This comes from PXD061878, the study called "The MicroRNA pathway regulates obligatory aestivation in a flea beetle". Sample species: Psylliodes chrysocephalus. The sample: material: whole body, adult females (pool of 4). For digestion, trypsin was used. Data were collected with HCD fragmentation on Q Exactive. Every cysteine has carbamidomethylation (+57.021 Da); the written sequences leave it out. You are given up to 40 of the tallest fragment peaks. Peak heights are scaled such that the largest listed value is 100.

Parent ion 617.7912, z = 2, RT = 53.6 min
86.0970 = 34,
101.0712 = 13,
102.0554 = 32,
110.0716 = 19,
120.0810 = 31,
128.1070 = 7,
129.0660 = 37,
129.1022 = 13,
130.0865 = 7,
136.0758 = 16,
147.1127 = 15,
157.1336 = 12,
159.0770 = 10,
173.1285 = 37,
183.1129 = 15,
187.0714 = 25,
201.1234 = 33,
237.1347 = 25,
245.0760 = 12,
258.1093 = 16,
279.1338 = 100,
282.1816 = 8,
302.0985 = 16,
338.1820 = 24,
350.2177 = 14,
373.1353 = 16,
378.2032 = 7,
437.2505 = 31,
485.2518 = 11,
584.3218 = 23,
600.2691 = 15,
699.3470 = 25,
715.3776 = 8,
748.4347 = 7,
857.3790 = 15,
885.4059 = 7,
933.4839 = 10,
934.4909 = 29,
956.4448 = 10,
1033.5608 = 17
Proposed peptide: AGEDFSIHVPY
Confidence: very high
Also possible: none found
Modified residues: none | Molecular formula: C57H79N13O18 | Calculated mass: 1233.5666 Da | Error: +1.0 ppm | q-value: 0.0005 | From protein: non-specific serine/threonine protein kinase (PSYICH_LOCUS4557, A0A9P0CR31) | Organism: Psylliodes chrysocephalus | Measured neutral mass: 1233.568 Da | Peptide ends: one end was not made by the enzyme | Residues whose order the peaks leave open: A1-G2, S6-H8, P10-Y11
Ions assigned: 86.0970 is Imm-L/I, 101.0712 is a2, 102.0554 is Imm-E, 110.0716 is Imm-H, 120.0810 is Imm-F, 129.0660 is b2, 136.0758 is Imm-Y, 258.1093 is b3, 279.1338 is y2, 302.0985 is internal GED, 338.1820 is internal SIH, 350.2177 is internal IHV, 373.1353 is b4, 378.2032 is y3, 437.2505 is internal SIHV, 485.2518 is internal FSIH, 715.3776 is y6, 857.3790 is b8, 956.4448 is b9